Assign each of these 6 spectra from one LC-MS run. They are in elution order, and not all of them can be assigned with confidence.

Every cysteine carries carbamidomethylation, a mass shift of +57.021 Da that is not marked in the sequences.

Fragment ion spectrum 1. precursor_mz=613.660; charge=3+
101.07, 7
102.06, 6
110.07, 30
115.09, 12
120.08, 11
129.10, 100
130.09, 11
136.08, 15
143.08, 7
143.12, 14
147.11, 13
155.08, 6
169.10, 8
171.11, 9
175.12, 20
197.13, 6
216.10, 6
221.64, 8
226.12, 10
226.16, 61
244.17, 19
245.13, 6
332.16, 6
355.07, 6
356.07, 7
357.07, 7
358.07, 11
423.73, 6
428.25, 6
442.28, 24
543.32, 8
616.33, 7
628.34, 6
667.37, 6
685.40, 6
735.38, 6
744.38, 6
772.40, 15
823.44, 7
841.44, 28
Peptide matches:
* SGPKPFSAPKPQTSPSPK as its M+1 isotope (fair)
* SGPKPFSAPKPQ[+0.9840]TSPSPK (speculative)
The extra dalton could be deamidation or an isotope peak.
Peaks accounted for for the leading candidate:
101.07, 7 <imm Q>
102.06, 6 <n/a>
110.07, 30 <n/a>
115.09, 12 <n/a>
120.08, 11 <imm F>
129.10, 100 <y1-H2O>
130.09, 11 <y1-NH3>
136.08, 15 <n/a>
143.08, 7 <n/a>
143.12, 14 <n/a>
147.11, 13 <y1>
155.08, 6 <n/a>
169.10, 8 <n/a>
171.11, 9 <n/a>
175.12, 20 <n/a>
197.13, 6 <n/a>
216.10, 6 <n/a>
221.64, 8 <n/a>
226.12, 10 <n/a>
226.16, 61 <y2-H2O>
244.17, 19 <y2>
245.13, 6 <n/a>
332.16, 6 <int PFS>
355.07, 6 <n/a>
356.07, 7 <n/a>
357.07, 7 <n/a>
358.07, 11 <n/a>
423.73, 6 <n/a>
428.25, 6 <y4>
442.28, 24 <n/a>
543.32, 8 <n/a>
616.33, 7 <y6>
628.34, 6 <n/a>
667.37, 6 <n/a>
685.40, 6 <n/a>
735.38, 6 <n/a>
744.38, 6 <y7>
772.40, 15 <b8>
823.44, 7 <n/a>
841.44, 28 <y8>

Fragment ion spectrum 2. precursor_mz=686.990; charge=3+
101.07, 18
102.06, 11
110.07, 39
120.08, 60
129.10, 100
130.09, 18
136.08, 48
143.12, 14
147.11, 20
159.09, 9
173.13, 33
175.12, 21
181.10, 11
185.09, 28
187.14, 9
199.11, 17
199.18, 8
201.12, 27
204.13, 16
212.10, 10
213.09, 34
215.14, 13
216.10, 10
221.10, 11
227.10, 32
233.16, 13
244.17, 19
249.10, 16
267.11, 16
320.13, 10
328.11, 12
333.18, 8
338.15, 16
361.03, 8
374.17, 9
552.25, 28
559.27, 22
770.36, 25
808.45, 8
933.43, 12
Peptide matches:
* DPDPEFPTVKYPNPEEGK (good)
Peaks accounted for:
101.07, 18 <n/a>
102.06, 11 <imm E>
110.07, 39 <n/a>
120.08, 60 <imm F>
129.10, 100 <y1-H2O>
130.09, 18 <y1-NH3>
136.08, 48 <imm Y>
143.12, 14 <n/a>
147.11, 20 <y1>
159.09, 9 <n/a>
173.13, 33 <n/a>
175.12, 21 <n/a>
181.10, 11 <n/a>
185.09, 28 <a2>
187.14, 9 <n/a>
199.11, 17 <n/a>
199.18, 8 <n/a>
201.12, 27 <n/a>
204.13, 16 <y2>
212.10, 10 <n/a>
213.09, 34 <b2>
215.14, 13 <n/a>
216.10, 10 <n/a>
221.10, 11 <n/a>
227.10, 32 <n/a>
233.16, 13 <n/a>
244.17, 19 <n/a>
249.10, 16 <n/a>
267.11, 16 <n/a>
320.13, 10 <n/a>
328.11, 12 <b3>
333.18, 8 <y3>
338.15, 16 <n/a>
361.03, 8 <n/a>
374.17, 9 <int PEF>
552.25, 28 <n/a>
559.27, 22 <y5>
770.36, 25 <y7>
808.45, 8 <n/a>
933.43, 12 <y8>

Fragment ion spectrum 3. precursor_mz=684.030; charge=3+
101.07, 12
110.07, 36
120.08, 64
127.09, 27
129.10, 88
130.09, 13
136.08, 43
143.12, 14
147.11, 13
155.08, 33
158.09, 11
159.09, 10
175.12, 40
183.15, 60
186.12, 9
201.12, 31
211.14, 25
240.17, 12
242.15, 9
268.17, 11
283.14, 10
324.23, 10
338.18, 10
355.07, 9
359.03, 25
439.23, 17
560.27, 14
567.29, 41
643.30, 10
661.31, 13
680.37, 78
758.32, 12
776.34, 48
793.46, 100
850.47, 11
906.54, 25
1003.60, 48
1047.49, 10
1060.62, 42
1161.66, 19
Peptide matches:
* DGKSTATDITGPIILQTYR (firm)
Peaks accounted for:
101.07, 12 <imm Q>
110.07, 36 <n/a>
120.08, 64 <n/a>
127.09, 27 <int GP-CO>
129.10, 88 <n/a>
130.09, 13 <n/a>
136.08, 43 <imm Y>
143.12, 14 <n/a>
147.11, 13 <n/a>
155.08, 33 <int GP>
158.09, 11 <y1-NH3>
159.09, 10 <n/a>
175.12, 40 <y1>
183.15, 60 <int PI-CO>
186.12, 9 <int GK>
201.12, 31 <n/a>
211.14, 25 <int PI>
240.17, 12 <n/a>
242.15, 9 <int LQ>
268.17, 11 <int GPI>
283.14, 10 <b3-H2O>
324.23, 10 <int PII>
338.18, 10 <y2>
355.07, 9 <n/a>
359.03, 25 <n/a>
439.23, 17 <y3>
560.27, 14 <b6>
567.29, 41 <y4>
643.30, 10 <b7-H2O>
661.31, 13 <b7>
680.37, 78 <y5>
758.32, 12 <b8-H2O>
776.34, 48 <b8>
793.46, 100 <y6>
850.47, 11 <n/a>
906.54, 25 <y7>
1003.60, 48 <y8>
1047.49, 10 <b11>
1060.62, 42 <y9>
1161.66, 19 <y10>

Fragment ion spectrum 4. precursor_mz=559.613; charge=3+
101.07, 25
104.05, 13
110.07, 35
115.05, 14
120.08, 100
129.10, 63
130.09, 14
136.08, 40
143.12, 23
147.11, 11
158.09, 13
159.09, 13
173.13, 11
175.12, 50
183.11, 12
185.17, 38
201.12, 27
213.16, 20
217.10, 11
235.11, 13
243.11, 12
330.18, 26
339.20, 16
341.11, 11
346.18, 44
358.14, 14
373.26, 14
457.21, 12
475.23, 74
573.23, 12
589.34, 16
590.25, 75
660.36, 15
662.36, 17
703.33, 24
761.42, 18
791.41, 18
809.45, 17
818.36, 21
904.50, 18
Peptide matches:
* FSLVGIGGQDLN[+0.9840]EGNR (good)
Peaks accounted for:
101.07, 25 <imm Q>
104.05, 13 <n/a>
110.07, 35 <n/a>
115.05, 14 <int GG>
120.08, 100 <imm F>
129.10, 63 <n/a>
130.09, 14 <n/a>
136.08, 40 <n/a>
143.12, 23 <n/a>
147.11, 11 <n/a>
158.09, 13 <y1-NH3>
159.09, 13 <n/a>
173.13, 11 <int SL-CO>
175.12, 50 <y1>
183.11, 12 <int SL-H2O>
185.17, 38 <int LV-CO>
201.12, 27 <int SL>
213.16, 20 <int LV>
217.10, 11 <b2-H2O>
235.11, 13 <b2>
243.11, 12 <int GGQ>
330.18, 26 <b3-H2O>
339.20, 16 <n/a>
341.11, 11 <n/a>
346.18, 44 <y3>
358.14, 14 <int GGQD>
373.26, 14 <n/a>
457.21, 12 <y4-H2O>
475.23, 74 <y4>
573.23, 12 <y5-NH3>
589.34, 16 <n/a>
590.25, 75 <y5>
660.36, 15 <n/a>
662.36, 17 <n/a>
703.33, 24 <y6>
761.42, 18 <n/a>
791.41, 18 <n/a>
809.45, 17 <n/a>
818.36, 21 <y7>
904.50, 18 <n/a>

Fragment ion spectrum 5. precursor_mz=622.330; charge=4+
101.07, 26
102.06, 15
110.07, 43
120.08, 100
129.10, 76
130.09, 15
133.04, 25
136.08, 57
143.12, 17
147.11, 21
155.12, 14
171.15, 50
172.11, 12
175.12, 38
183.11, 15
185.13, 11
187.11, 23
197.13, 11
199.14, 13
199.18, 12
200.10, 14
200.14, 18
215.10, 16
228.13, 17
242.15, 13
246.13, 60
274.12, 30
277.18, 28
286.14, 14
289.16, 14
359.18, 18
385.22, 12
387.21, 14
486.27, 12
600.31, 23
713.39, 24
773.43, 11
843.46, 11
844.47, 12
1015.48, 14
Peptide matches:
* VVCLIQN[+0.9840]GSFKEALNVINTHTK (fair)
* VVCLIQNGSFKEALN[+0.9840]VINTHTK (speculative)
* VVCLIQ[+0.9840]NGSFKEALNVINTHTK (speculative)
Positional isomers that this scan does not fully resolve.
Peaks accounted for for the leading candidate:
101.07, 26 <imm Q>
102.06, 15 <imm E>
110.07, 43 <imm H>
120.08, 100 <imm F>
129.10, 76 <y1-H2O>
130.09, 15 <y1-NH3>
133.04, 25 <imm C(cam)>
136.08, 57 <n/a>
143.12, 17 <n/a>
147.11, 21 <y1>
155.12, 14 <n/a>
171.15, 50 <a2>
172.11, 12 <n/a>
175.12, 38 <n/a>
183.11, 15 <n/a>
185.13, 11 <n/a>
187.11, 23 <n/a>
197.13, 11 <n/a>
199.14, 13 <b2>
199.18, 12 <n/a>
200.10, 14 <n/a>
200.14, 18 <n/a>
215.10, 16 <n/a>
228.13, 17 <n/a>
242.15, 13 <n/a>
246.13, 60 <n/a>
274.12, 30 <n/a>
277.18, 28 <n/a>
286.14, 14 <n/a>
289.16, 14 <n/a>
359.18, 18 <b3>
385.22, 12 <y3>
387.21, 14 <int CLI>
486.27, 12 <y4>
600.31, 23 <y5>
713.39, 24 <n/a>
773.43, 11 <n/a>
843.46, 11 <n/a>
844.47, 12 <n/a>
1015.48, 14 <n/a>

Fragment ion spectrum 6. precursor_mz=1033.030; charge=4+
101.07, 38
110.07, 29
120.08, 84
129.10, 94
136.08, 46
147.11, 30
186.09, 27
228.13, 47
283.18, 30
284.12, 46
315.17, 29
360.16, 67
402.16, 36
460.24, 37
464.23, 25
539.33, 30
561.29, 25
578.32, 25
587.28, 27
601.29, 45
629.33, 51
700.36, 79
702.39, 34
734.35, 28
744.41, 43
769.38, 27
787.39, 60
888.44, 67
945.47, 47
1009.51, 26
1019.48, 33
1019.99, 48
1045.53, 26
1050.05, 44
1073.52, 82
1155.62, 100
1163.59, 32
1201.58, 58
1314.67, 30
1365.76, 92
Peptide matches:
* RLETEASTGQQLNSLN[+0.9840]LSSPFDLNFPLPGEKGPACLVK (speculative)
* RLETEASTGQQLNSLNLSSPFDLNFPLPGEKGPACLVK as its M+1 isotope (speculative)
* RLETEASTGQQLN[+0.9840]SLNLSSPFDLNFPLPGEKGPACLVK (speculative)
Peaks accounted for for the leading candidate:
101.07, 38 <imm Q>
110.07, 29 <n/a>
120.08, 84 <imm F>
129.10, 94 <y1-H2O>
136.08, 46 <n/a>
147.11, 30 <y1>
186.09, 27 <int GQ>
228.13, 47 <int LN>
283.18, 30 <int KGP>
284.12, 46 <int PGE>
315.17, 29 <b5²⁺>
360.16, 67 <int PFD>
402.16, 36 <n/a>
460.24, 37 <n/a>
464.23, 25 <b9-H2O²⁺>
539.33, 30 <n/a>
561.29, 25 <n/a>
578.32, 25 <y11²⁺>
587.28, 27 <int PFDLN>
601.29, 45 <b11²⁺>
629.33, 51 <b5>
700.36, 79 <b6>
702.39, 34 <n/a>
734.35, 28 <int PFDLNF>
744.41, 43 <y7>
769.38, 27 <b7-H2O>
787.39, 60 <b7>
888.44, 67 <b8>
945.47, 47 <b9>
1009.51, 26 <n/a>
1019.48, 33 <n/a>
1019.99, 48 <n/a>
1045.53, 26 <a10>
1050.05, 44 <y19²⁺>
1073.52, 82 <b10>
1155.62, 100 <y11>
1163.59, 32 <n/a>
1201.58, 58 <b11>
1314.67, 30 <b12>
1365.76, 92 <y13>

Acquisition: This sample is of Homo sapiens origin. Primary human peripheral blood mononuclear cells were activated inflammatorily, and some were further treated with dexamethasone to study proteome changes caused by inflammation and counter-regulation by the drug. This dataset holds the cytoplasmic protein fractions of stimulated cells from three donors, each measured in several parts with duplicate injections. The sample: material: peripheral blood mononuclear cells; treatment: inflammatory stimulation; extract: cytoplasmic protein fraction; method: Q Exactive, shotgun LC-MS/MS. Protease: trypsin. Fragment ions were generated by HCD.